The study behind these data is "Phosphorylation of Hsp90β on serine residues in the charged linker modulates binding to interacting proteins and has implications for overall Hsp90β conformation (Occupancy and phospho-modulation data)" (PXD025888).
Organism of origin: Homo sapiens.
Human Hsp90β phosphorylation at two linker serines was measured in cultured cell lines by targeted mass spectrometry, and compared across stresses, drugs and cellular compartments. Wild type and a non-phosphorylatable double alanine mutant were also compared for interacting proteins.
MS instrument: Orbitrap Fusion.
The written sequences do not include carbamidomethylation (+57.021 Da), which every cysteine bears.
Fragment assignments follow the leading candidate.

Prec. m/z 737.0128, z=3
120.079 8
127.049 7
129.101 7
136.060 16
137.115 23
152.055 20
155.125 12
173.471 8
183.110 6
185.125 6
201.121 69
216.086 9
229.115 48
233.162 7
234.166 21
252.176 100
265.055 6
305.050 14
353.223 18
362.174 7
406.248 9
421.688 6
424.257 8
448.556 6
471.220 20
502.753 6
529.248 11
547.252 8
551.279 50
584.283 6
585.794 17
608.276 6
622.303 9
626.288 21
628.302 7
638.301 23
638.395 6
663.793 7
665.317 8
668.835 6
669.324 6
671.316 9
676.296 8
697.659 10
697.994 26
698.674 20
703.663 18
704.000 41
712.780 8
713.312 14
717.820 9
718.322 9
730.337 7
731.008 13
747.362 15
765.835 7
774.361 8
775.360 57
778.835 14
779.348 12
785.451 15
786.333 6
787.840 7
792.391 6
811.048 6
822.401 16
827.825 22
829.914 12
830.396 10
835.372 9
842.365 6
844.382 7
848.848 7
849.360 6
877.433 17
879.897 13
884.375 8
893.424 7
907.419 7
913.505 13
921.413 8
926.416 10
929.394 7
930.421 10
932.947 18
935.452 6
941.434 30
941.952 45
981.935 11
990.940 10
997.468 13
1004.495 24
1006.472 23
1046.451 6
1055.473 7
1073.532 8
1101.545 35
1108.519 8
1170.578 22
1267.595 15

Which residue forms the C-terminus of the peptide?
The residue is lysine (K).

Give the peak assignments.
120.079 immonium F | 137.115 y1-H2O | 155.125 y1 | 185.125 int. IA | 201.121 a2 | 229.115 b2 | 234.166 y2-H2O | 252.176 y2 | 265.055 int. PS[+79.9663] | 353.223 y3 | 406.248 y4-H2O | 424.257 y4 | 471.220 b9-H3PO4++ | 585.794 y10++ | 638.301 b6 | 638.395 y6 | 663.793 b12-H3PO4++ | 668.835 y12-H3PO4++ | 712.780 b12++ | 717.820 y12++ | 718.322 y12++ M+1 | 731.008 parent-H2O+++ | 747.362 a7 | 775.360 b7 | 785.451 y7 | 787.840 b14-H3PO4++ | 827.825 b14-H2O++ | 844.382 b15-H3PO4++ | 877.433 y16-H3PO4++ | 879.897 b16-H3PO4++ | 884.375 b15-H2O++ | 913.505 y8 | 926.416 y16++ | 930.421 b17-H3PO4++ | 941.434 b9-H3PO4 | 941.952 y17-H3PO4++ | 981.935 y17-H2O++ | 990.940 y17++ | 1006.472 y18-H3PO4++ | 1046.451 y18-H2O++ | 1055.473 y18++ | 1073.532 y9 | 1170.578 y10

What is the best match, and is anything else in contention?
1) VEEGGR[+10.0083]HPS[+79.9663]PCQFTIATPK[+8.0142] [near certain]

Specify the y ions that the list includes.
y1, y2, y3, y4, y6, y7, y8, y9, y10, y12, y16, y17 and y18.

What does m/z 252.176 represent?
Identity of m/z 252.176: y2 - the last 2 residues (PK), charge 1+.

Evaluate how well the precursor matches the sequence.
The calculated value is m/z 737.0124, and the resulting error is +0.5 ppm.

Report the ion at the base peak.
The m/z 252.176 peak is y2, meaning the last 2 residues (PK), charge 1+.